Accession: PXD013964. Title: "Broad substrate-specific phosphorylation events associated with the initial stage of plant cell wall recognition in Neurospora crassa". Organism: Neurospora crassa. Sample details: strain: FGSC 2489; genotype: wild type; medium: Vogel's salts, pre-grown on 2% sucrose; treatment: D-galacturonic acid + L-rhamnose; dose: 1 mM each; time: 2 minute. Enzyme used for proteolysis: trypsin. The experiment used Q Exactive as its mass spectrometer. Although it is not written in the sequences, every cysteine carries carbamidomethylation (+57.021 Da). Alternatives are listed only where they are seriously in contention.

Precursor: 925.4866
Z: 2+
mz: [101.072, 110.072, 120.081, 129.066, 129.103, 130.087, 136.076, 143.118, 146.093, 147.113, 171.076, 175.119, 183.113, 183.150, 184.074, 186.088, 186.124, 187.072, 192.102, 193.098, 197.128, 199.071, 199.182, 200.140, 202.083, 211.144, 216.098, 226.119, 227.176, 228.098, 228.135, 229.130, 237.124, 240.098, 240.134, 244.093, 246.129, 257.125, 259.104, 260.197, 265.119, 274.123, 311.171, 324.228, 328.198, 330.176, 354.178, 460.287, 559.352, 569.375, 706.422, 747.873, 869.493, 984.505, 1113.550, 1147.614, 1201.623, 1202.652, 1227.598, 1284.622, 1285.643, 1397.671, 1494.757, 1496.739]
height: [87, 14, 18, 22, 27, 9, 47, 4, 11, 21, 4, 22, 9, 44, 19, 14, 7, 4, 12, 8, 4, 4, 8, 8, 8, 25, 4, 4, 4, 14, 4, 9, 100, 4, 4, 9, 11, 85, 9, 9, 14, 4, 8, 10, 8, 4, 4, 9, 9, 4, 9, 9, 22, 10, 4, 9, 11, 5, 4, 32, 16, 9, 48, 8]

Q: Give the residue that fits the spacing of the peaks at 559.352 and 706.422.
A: Here the gap is 147.070, a match for phenylalanine (F) with its residue mass of 147.068.

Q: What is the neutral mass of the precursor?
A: Applying (m/z − 1.00728) × 2 yields 1848.959 Da.

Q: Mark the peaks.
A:
a2: 101.072
Imm-F: 120.081
b2: 129.066
Imm-Y: 136.076
y1: 175.119
PI-CO internal: 183.150
GQ internal: 186.088
VP internal: 197.128
QV-CO internal: 200.140
PI internal: 211.144
NE-CO internal: 216.098
QV internal: 228.135
a3: 229.130
b3-NH3: 240.098
NE internal: 244.093
b3: 257.125
y4: 460.287
y5: 559.352
y6: 706.422
y13^2: 747.873
y7: 869.493
y8: 984.505
y9: 1113.550
y10: 1227.598
y11: 1284.622
y13: 1494.757

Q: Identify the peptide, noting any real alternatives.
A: AGQVPIGNEDYFVTALR, 90%